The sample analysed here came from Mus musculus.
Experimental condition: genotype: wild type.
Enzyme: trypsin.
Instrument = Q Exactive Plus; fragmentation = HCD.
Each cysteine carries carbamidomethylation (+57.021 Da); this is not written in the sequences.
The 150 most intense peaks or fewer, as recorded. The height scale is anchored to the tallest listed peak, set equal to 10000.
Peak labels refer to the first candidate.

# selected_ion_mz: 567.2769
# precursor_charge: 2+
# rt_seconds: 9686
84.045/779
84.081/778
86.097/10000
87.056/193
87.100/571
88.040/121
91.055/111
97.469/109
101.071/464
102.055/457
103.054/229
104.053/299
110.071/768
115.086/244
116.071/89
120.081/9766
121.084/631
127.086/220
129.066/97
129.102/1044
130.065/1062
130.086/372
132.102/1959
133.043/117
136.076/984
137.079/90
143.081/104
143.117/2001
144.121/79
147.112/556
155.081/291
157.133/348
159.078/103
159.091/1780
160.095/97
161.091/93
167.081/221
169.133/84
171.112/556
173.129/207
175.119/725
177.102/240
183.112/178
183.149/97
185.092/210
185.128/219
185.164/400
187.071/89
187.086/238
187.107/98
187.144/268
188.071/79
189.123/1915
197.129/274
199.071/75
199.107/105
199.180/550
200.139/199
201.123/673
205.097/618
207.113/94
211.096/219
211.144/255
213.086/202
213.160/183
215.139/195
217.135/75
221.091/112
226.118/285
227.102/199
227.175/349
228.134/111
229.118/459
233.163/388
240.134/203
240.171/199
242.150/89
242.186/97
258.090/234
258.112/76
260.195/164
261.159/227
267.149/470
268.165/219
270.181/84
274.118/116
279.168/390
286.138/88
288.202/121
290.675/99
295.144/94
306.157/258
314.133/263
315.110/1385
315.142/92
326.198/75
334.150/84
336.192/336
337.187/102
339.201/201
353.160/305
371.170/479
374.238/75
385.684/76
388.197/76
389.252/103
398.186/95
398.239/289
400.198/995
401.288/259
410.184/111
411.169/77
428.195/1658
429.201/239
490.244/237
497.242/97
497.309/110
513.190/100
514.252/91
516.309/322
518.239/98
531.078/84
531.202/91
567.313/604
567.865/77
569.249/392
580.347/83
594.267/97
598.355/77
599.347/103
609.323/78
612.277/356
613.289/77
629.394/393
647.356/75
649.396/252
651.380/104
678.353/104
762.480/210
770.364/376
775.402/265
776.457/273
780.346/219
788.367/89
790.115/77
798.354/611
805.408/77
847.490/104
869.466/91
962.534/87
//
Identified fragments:
- imm L/I, 86.10
- imm L/I 13C, 87.10
- imm F, 120.08
- imm F 13C, 121.08
- internal PG-CO, 127.09
- y1, 132.10
- a1, 133.04
- internal PG, 155.08
- imm W, 159.09
- imm W 13C, 160.10
- internal PS-H2O, 167.08
- y2-H2O, 171.11
- internal FG-CO, 177.10
- internal IP-CO, 183.15
- internal PS, 185.09
- y2, 189.12
- internal FG, 205.10
- internal IP, 211.14
- b2, 258.09
- internal PGI, 268.17
- internal SW, 274.12
- b3, 315.11
- y3, 336.19
- internal PSW-H2O, 353.16
- internal PSW, 371.17
- a4, 400.20
- b4-H2O, 410.18
- b4, 428.20
- b4 13C, 429.20
- internal PSWF, 518.24
- b6-H2O, 594.27
- b6, 612.28
- a7, 770.36
- b7-H2O, 780.35
- b7, 798.35
Suggested sequence: CPGIPSWFGL
Confidence: very high
Elemental formula: C54H76N12O13S; Monoisotopic mass: 1132.5376 Da; Precursor mass error: +1.5 ppm; Protein: Large ribosomal subunit protein uL23m (Mrpl23, O35972); Residues: 137-146; Precursor neutral mass: 1132.539 Da